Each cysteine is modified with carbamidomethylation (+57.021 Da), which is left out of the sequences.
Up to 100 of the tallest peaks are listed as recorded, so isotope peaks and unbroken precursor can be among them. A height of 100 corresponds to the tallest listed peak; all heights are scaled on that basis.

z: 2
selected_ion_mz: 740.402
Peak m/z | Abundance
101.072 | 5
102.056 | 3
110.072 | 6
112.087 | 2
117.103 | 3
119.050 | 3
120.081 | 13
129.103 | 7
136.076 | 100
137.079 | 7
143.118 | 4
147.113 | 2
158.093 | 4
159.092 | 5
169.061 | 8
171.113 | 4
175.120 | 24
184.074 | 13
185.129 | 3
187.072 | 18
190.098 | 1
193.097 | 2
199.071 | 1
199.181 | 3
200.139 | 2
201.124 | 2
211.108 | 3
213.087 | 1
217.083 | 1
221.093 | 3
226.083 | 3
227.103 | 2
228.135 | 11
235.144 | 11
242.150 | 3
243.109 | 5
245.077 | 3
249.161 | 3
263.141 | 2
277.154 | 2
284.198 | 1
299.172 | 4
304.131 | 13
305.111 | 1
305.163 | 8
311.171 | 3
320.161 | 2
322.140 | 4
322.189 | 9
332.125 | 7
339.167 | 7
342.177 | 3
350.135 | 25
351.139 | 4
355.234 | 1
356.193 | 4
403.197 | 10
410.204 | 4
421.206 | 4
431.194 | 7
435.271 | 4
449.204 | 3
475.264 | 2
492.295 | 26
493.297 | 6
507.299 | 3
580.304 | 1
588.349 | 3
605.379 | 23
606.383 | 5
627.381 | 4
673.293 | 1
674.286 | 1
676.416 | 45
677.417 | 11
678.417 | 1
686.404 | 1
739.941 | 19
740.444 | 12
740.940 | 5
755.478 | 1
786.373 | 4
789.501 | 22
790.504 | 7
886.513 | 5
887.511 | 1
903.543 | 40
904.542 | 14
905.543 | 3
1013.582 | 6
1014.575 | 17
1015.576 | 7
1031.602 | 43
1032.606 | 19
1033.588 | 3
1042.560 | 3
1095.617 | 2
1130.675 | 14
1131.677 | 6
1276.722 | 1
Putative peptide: EGYVQNLALGLFR, almost certain
Modifications: none; Chemical formula: C68H106N18O19; Intensity explained: 79%; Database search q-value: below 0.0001; Protein: Glutathione synthetase (NCU06191, U9WGH7); Position in protein: 160-172; Organism: Neurospora crassa; Observed mass: 1478.789 Da; Order not shown by the fragments: E1-G2
Ion assignments: y1 = 175.120, y2 = 322.189, y3 = 435.271, y4 = 492.295, y5 = 605.379, y6 = 676.416, y7 = 789.501, y8 = 903.543, y9 = 1031.602, y10 = 1130.675, b2 = 187.072, b3 = 350.135, b4 = 449.204, y1-NH3 = 158.093, y2-NH3 = 305.163, y4-NH3 = 475.264, y5-NH3 = 588.349, y8-NH3 = 886.513, y9-NH3 = 1014.575, b2-H2O = 169.061, b3-H2O = 332.125, b4-H2O = 431.194, b6-H2O = 673.293, b6-NH3 = 674.286, b7-H2O = 786.373, a1 = 102.056, a3 = 322.140, internal LG-CO = 143.118, internal LG = 171.113, internal LA = 185.129, internal GY-CO = 193.097, internal VQ-CO = 200.139, internal GY = 221.093, internal VQ = 228.135, internal YV-CO = 235.144, internal ALG = 242.150, internal QN = 243.109, internal YV = 263.141, internal LGL = 284.198, internal NLA = 299.172, internal GYV = 320.161, internal VQN = 342.177, internal LALG = 355.234, internal QNL = 356.193, immonium Q = 101.072, immonium R-NH3 = 112.087, immonium F = 120.081, immonium Y = 136.076, immonium Y iso1 = 137.079, b3 iso1 = 351.139, y4 iso1 = 493.297, y5 iso1 = 606.383, y6 iso1 = 677.417, y6 iso2 = 678.417, y7 iso1 = 790.504, y8-NH3 iso1 = 887.511, y8 iso1 = 904.542, y8 iso2 = 905.543, y9-NH3 iso1 = 1015.576, y9 iso1 = 1032.606, y10 iso1 = 1131.677

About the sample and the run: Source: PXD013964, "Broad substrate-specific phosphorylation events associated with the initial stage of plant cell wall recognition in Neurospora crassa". The sample under study is from Neurospora crassa. Sample conditions: strain: FGSC 2489; genotype: wild type; medium: Vogel's salts, pre-grown on 2% sucrose; treatment: D-xylose; dose: 2 mM; time: 2 minute. The protease here was trypsin. Analysis was carried out on Q Exactive.